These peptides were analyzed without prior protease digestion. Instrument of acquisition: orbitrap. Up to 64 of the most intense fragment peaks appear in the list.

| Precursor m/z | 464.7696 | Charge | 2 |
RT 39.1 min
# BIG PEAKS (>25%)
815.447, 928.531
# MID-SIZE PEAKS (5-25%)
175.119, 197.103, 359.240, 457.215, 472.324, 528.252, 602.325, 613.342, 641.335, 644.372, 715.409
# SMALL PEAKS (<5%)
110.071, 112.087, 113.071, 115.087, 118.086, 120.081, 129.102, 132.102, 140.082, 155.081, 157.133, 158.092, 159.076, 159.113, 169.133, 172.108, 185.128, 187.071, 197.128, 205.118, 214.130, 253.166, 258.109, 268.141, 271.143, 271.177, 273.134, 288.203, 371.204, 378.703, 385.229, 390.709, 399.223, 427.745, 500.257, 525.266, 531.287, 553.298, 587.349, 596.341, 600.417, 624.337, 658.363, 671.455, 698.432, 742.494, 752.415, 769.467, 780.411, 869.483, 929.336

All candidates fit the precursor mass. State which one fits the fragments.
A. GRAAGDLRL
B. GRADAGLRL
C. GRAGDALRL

C fits best. Ion matches (b and y): 8 for A, 8 for B and 11 for C.

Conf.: 99%
Explained peaks:
- imm. R-17, 112.087
- y1, 132.102
- b2-17, 197.103
- b2, 214.130
- b3-17, 268.141
- y2-17, 271.177
- y2, 288.203
- b8-17^2, 390.709
- b8^2, 399.223
- y8-17^2, 427.745
- b5, 457.215
- y4, 472.324
- a6, 500.257
- b6, 528.252
- y5, 587.349
- a7, 613.342
- b7, 641.335
- y6, 644.372
- y7, 715.409
- b8-17, 780.411
- precursor, 928.531